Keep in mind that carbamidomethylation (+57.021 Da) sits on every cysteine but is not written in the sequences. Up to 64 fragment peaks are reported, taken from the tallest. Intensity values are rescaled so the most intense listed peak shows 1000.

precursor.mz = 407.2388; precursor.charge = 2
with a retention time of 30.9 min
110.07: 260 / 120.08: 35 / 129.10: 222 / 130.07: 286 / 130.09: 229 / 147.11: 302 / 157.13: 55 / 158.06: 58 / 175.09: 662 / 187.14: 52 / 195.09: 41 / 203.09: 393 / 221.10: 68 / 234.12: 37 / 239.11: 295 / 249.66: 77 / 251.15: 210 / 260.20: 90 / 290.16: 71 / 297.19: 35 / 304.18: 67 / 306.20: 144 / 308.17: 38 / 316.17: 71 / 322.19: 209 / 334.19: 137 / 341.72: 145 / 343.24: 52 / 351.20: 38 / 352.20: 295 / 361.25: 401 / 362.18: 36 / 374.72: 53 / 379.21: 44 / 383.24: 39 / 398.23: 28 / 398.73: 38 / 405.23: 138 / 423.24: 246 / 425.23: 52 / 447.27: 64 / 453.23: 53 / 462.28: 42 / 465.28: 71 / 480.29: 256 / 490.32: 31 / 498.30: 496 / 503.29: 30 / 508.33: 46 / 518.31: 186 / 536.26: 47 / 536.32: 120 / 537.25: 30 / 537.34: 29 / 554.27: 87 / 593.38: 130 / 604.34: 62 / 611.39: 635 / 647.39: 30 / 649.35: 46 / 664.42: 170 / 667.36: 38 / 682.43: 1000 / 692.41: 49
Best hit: MALHTLK (prob. 99%)
Chemical formula: C36H64N10O9S
Error: +6.4 ppm
Backbone bonds with an ion: 6 of 6
Protein: Spermatogenesis-associated protein 20 (SPATA20, Q8TB22)
Neutral mass: 812.463 Da
Residues whose order the peaks leave open: none
Interpreted peaks: 110.07 -> immonium H | 129.10 -> y(1)-H2O | 130.09 -> y(1)-NH3 | 147.11 -> y(1) | 175.09 -> a(2) | 203.09 -> b(2) | 221.10 -> internal-HT-H2O | 239.11 -> internal-HT | 249.66 -> y(4)++ | 251.15 -> internal-LH | 260.20 -> y(2) | 297.19 -> y(5)-H2O++ | 306.20 -> y(5)++ | 316.17 -> b(3) | 322.19 -> internal-ALH | 334.19 -> b(6)++ | 341.72 -> y(6)++ | 343.24 -> y(3)-H2O | 352.20 -> internal-LHT | 361.25 -> y(3) | 398.23 -> precursor-H2O++ | 398.73 -> precursor-NH3++ | 423.24 -> internal-ALHT | 425.23 -> a(4) | 453.23 -> b(4) | 465.28 -> internal-LHTL | 480.29 -> y(4)-H2O | 498.30 -> y(4) | 536.26 -> b(5)-H2O | 554.27 -> b(5) | 593.38 -> y(5)-H2O | 611.39 -> y(5) | 649.35 -> b(6)-H2O | 664.42 -> y(6)-H2O | 667.36 -> b(6) | 682.43 -> y(6)

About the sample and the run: The sample originates from Homo sapiens. Fragmentation type: HCD.